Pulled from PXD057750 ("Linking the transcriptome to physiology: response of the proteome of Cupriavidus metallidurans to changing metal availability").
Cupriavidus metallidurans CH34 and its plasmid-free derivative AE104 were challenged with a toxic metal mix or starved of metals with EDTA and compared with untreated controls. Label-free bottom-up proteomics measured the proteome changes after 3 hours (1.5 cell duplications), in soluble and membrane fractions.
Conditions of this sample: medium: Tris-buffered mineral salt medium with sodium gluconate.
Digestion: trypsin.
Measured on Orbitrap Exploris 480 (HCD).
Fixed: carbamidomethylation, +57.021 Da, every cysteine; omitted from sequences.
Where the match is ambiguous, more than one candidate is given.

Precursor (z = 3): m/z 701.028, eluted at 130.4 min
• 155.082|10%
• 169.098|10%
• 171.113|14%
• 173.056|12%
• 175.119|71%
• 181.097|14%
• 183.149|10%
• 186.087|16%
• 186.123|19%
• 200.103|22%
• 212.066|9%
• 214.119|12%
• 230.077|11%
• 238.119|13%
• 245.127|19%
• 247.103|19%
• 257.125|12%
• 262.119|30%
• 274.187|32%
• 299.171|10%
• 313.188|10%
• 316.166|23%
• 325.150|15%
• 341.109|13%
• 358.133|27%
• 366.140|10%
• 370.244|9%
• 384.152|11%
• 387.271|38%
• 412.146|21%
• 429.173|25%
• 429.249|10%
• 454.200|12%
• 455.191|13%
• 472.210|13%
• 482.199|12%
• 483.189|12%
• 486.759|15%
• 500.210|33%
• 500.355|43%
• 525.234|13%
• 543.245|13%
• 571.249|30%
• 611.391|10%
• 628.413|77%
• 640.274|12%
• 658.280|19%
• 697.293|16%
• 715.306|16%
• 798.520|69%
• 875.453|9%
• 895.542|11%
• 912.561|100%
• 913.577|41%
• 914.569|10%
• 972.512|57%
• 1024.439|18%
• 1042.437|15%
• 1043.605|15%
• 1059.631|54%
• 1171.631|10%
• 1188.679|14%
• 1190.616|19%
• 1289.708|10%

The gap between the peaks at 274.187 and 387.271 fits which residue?
The match is leucine or isoleucine (L/I): gap 113.084, residue mass 113.084.

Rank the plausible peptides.
N[Deamidated]GGQAAASGPTEFNVAQILVR (prob. 95%)

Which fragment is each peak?
  175.119 y1 +R
  274.187 y2 +V
  387.271 y3 +L
  500.355 y4 +I
  628.413 y5 +Q
  798.520 y7 +VA
  912.561 y8 +N
  1059.631 y9 +F
  1188.679 y10 +E
  173.056 b2 +N[Deamidated]G
  230.077 b3 +G
  358.133 b4 +Q
  429.173 b5 +A
  500.210 b6 +A
  571.249 b7 +A
  658.280 b8 +S
  715.306 b9 +G
  1042.437 b12 +PTE
  370.244 y3-NH3
  611.391 y5-NH3
  895.542 y8-NH3
  212.066 b3-H2O
  341.109 b4-NH3
  412.146 b5-NH3
  482.199 b6-H2O
  640.274 b8-H2O
  697.293 b9-H2O
  1024.439 b12-H2O
  155.082 int(GP)
  171.113 int(VA)
  186.087 int(GQ)
  186.123 int(NV-CO)
  200.103 int(QA)
  214.119 int(NV)
  257.125 int(GQA)
  262.119 int(FN)
  299.171 int(VAQ)
  313.188 int(AQI)